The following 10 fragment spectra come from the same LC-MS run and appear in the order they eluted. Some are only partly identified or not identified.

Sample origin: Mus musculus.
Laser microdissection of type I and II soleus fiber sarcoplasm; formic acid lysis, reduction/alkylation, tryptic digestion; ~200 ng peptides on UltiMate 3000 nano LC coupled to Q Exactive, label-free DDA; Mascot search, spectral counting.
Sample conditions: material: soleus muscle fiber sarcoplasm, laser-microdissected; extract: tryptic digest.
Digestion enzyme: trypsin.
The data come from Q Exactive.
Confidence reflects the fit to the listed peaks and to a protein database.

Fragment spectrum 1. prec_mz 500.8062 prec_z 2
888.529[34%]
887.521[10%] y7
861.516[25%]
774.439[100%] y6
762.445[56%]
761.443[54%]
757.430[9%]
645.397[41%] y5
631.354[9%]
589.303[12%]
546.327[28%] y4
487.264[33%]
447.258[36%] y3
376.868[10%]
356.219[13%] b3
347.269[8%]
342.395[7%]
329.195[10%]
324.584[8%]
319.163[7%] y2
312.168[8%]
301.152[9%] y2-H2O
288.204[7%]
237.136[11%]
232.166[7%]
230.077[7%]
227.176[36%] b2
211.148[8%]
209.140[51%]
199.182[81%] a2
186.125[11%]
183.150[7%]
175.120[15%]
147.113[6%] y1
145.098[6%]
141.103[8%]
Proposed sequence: ILEVVKD[+57.0215]K
Certainty: 0.65
Competing matches: anything else, probability 0.35

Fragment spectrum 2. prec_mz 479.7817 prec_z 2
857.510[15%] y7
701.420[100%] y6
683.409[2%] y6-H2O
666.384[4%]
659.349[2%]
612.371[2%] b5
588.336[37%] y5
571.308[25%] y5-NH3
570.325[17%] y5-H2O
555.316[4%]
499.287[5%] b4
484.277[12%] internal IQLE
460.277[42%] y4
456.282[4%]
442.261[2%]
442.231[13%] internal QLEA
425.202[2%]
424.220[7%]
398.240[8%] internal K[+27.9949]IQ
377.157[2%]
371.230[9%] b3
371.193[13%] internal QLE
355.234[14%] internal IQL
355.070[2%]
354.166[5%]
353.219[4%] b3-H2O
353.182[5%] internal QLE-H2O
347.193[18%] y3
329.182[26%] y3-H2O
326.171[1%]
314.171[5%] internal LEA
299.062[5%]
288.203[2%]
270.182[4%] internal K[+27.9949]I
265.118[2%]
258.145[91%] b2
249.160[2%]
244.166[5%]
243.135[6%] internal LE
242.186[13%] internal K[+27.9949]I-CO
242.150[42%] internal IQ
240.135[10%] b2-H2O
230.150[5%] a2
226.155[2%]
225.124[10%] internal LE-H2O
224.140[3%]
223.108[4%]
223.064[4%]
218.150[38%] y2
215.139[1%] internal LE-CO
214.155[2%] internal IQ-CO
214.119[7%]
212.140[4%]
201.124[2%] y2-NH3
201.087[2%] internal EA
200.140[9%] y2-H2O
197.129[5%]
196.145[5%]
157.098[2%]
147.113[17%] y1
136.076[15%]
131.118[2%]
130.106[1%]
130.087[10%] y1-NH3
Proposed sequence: TK[+27.9949]IQLEAK
Certainty: 0.90
Competing matches: none found

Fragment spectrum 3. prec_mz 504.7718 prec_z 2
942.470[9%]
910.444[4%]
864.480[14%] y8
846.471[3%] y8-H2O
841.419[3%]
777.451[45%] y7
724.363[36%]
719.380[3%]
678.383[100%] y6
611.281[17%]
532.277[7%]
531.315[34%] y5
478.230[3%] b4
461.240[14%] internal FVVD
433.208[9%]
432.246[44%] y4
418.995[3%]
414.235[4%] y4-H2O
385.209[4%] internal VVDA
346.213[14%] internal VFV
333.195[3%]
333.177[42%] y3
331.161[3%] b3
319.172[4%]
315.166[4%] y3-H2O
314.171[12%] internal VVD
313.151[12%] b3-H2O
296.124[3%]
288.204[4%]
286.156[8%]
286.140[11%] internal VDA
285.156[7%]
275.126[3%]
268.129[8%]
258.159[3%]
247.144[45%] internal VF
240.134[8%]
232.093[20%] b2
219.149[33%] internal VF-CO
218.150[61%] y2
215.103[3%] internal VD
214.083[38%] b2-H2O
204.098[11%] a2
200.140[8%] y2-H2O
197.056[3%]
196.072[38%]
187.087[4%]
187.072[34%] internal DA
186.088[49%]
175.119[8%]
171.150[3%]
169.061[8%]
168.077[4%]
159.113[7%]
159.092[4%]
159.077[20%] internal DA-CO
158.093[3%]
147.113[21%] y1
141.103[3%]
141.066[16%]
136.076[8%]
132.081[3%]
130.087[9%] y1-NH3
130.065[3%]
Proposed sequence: [+57.0215]-SSVFVVDAK
Certainty: 0.85
Competing matches: anything else, probability 0.15

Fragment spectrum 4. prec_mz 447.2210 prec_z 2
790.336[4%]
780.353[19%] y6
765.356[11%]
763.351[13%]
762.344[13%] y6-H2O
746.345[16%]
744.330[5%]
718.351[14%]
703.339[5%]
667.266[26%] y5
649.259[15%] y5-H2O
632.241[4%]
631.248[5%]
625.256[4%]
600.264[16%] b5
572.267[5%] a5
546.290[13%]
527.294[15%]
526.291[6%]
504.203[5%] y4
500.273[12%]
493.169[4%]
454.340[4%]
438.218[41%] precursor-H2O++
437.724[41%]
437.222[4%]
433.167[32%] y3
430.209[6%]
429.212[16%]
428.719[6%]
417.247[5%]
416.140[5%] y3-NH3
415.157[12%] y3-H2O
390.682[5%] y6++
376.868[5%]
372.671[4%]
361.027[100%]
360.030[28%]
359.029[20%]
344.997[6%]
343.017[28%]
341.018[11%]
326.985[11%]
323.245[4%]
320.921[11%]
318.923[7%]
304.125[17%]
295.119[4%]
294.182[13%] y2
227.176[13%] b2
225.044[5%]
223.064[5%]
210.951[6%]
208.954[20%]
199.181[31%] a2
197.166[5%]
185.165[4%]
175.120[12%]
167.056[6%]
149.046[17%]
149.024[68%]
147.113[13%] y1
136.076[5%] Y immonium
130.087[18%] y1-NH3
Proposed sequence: ILYADFK, carrying an aluminium ion in place of three protons (+23.958 Da) at an undetermined site
Certainty: 0.90
Competing matches: none found

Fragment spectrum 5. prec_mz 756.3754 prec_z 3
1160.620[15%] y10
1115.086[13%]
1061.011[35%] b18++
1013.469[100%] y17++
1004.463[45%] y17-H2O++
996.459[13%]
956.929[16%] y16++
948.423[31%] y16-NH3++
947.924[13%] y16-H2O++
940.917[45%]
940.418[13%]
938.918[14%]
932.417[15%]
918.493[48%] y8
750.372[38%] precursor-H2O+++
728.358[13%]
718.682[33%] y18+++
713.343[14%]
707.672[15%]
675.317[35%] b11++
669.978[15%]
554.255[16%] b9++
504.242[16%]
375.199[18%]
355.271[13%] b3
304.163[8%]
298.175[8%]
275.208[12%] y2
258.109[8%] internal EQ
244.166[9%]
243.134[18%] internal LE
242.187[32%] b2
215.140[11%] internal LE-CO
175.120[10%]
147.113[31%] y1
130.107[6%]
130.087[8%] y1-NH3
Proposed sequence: IKLEQQVDDLEGSLEQEKK, carrying a calcium ion in place of two protons (+37.947 Da) at an undetermined site
Certainty: 0.40
Competing matches: anything else, probability 0.60

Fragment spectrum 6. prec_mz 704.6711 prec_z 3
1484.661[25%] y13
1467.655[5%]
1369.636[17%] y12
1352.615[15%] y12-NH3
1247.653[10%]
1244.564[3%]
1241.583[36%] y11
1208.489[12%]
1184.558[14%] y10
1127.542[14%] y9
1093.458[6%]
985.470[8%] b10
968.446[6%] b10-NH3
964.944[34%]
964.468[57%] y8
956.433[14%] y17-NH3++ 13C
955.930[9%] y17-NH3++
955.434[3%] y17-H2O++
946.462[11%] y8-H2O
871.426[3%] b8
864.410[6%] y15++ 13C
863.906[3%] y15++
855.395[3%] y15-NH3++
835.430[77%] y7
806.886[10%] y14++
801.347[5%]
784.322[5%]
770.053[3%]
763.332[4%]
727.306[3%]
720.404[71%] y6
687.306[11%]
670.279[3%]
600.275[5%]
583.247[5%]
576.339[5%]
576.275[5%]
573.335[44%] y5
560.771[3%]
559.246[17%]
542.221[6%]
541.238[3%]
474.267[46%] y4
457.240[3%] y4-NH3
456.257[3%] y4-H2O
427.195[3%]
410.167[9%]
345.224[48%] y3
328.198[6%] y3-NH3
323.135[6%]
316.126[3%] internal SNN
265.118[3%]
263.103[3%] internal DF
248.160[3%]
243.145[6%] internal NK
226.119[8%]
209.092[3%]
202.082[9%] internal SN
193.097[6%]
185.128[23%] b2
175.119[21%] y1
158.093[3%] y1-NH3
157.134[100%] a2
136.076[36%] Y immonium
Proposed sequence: AISNNKDQGGYEDFVEGLR
Certainty: 0.99
Competing matches: none found

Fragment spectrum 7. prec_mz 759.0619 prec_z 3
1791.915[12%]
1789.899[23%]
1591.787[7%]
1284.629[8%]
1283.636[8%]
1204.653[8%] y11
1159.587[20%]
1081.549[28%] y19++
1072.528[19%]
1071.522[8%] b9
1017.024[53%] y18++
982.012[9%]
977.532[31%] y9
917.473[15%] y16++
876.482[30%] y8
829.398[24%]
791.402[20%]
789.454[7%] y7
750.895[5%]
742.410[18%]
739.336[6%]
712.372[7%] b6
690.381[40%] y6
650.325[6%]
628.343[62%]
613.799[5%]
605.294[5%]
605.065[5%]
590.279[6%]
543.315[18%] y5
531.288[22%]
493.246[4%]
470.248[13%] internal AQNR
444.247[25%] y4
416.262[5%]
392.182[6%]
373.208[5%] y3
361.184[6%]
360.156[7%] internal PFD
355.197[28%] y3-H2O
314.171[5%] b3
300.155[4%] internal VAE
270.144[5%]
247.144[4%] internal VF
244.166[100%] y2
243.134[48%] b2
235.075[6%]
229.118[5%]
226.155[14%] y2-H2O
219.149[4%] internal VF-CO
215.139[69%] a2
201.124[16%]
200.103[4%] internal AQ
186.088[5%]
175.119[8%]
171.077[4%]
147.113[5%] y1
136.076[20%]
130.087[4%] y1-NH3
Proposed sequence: IEAQNRPFDAK[+27.9949]TSVFVAEPK
Certainty: 0.90
Competing matches: none found

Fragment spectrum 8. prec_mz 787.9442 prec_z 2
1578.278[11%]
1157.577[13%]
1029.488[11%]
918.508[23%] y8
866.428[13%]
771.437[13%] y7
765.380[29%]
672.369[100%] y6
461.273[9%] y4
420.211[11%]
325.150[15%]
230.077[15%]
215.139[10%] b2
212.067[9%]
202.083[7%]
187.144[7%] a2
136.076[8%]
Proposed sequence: LTLDTIFVPNTGK[+27.9949]K
Certainty: 0.35
Competing matches: anything else, probability 0.65

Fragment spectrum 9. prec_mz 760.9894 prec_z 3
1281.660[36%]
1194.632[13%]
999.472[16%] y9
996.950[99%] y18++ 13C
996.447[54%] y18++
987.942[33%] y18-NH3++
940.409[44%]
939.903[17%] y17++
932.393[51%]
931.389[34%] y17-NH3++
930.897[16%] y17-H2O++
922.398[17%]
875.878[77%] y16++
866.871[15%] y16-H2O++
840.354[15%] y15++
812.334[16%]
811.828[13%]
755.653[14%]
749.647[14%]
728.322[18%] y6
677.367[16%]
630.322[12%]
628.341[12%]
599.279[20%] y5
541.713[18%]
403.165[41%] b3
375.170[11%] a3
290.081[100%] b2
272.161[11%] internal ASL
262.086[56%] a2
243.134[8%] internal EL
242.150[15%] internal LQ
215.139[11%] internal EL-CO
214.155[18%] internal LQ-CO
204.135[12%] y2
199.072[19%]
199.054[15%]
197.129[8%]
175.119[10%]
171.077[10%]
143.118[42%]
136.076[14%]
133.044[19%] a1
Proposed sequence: C[+57.0215]ELQAALEEAEASLEHEEGK and a calcium ion in place of two protons (+37.947 Da), position not fixed by the fragments
Certainty: 0.20
Competing matches: C[+57.0215]EIQAALEEAEASLEHEEGK plus a calcium ion in place of two protons (+37.947 Da), site not determined, probability 0.20; anything else, probability 0.60

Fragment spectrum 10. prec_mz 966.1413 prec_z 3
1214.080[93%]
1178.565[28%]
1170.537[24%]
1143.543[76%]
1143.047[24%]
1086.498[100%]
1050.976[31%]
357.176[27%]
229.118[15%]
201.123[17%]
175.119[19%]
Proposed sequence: not identified